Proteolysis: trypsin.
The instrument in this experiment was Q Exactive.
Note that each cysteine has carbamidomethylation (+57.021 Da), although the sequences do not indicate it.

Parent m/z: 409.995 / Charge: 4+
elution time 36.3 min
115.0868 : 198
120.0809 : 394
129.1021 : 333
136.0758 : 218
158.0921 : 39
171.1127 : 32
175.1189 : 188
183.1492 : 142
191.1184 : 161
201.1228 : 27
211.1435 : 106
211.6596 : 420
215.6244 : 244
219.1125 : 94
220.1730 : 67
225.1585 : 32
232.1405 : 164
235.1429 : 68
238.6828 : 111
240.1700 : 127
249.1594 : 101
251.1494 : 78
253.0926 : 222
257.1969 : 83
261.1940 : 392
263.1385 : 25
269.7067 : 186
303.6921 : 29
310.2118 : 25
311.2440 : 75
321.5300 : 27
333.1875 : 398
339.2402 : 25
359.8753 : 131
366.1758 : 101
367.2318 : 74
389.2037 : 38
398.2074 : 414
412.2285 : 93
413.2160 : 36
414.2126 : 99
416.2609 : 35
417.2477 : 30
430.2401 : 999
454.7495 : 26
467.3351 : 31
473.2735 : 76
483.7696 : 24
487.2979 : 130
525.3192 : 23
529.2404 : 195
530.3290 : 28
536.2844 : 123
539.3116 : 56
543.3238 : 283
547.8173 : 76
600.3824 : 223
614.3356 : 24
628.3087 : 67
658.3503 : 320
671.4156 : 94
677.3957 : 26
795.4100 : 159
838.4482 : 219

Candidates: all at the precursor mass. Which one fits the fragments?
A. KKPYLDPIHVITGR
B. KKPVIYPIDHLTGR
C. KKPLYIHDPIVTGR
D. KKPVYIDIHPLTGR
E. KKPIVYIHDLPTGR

Selected: E, KKPIVYIHDLPTGR.

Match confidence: almost certain
Explained peaks: y1 at 175.1189 | y2 at 232.1405 | y3 at 333.1875 | y4 at 430.2401 | y4++ at 215.6244 | y5 at 543.3238 | y6 at 658.3503 | y7 at 795.4100 | y7++ at 398.2074 | y8++ at 454.7495 | y9++ at 536.2844 | b2 at 257.1969 | b2++ at 129.1021 | b4 at 467.3351 | b9++ at 547.8173 | y1-NH3 at 158.0921 | y4-H2O at 412.2285 | y4-NH3 at 413.2160 | y5-H2O at 525.3192 | y7-H2O++ at 389.2037 | b2-NH3 at 240.1700 | b9-NH3++ at 539.3116 | int PI-CO at 183.1492 | int PI at 211.1435 | int VY-CO at 235.1429 | int IH at 251.1494 | int HD at 253.0926 | int VY at 263.1385 | int PIV at 310.2118 | int KPI at 339.2402 | int IHD at 366.1758 | int YIH at 414.2126 | int PIVY at 473.2735 | int YIHD at 529.2404 | imm. Y at 136.0758